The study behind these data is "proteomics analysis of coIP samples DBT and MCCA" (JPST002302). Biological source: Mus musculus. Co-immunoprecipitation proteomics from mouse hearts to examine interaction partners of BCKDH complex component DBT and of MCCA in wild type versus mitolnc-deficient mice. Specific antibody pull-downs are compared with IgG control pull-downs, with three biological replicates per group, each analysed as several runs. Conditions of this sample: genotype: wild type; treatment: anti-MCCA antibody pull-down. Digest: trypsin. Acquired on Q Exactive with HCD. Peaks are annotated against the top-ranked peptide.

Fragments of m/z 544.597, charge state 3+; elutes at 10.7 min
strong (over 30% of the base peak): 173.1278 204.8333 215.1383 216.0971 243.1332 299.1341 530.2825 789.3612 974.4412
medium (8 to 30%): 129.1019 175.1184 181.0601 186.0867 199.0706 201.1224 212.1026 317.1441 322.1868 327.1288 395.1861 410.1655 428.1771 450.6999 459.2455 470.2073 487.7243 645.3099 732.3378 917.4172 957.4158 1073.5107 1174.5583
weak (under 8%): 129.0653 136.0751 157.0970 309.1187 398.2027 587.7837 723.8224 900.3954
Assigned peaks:
mz,ion
129.10,internal VG-CO
157.10,internal VG
173.13,internal TV-CO
175.12,y1
186.09,internal GQ
201.12,internal TV
215.14,a2
216.10,internal SQ
243.13,b2
299.13,internal SQT-H2O
317.14,internal SQT
322.19,y2
395.19,y7 2+
450.70,y8-NH3 2+
459.25,y3
487.72,y9 2+
530.28,y4
587.78,y11 2+
645.31,y5
732.34,y6
789.36,y7
900.40,y8-NH3
917.42,y8
957.42,y9-NH3
974.44,y9
1073.51,y10
1174.56,y11
Matches:
  IQ(deam)SQTVGQGSDAHFR - very likely, 95%
Modifications: deamidation on Q2
Chemical formula: C68H106N22O25
Theoretical neutral mass: 1630.7699 Da
From protein: Titin (Ttn, A2ASS6)
Location: 2090-2104
Stretches of unproven order: I1-Q2, S3-Q4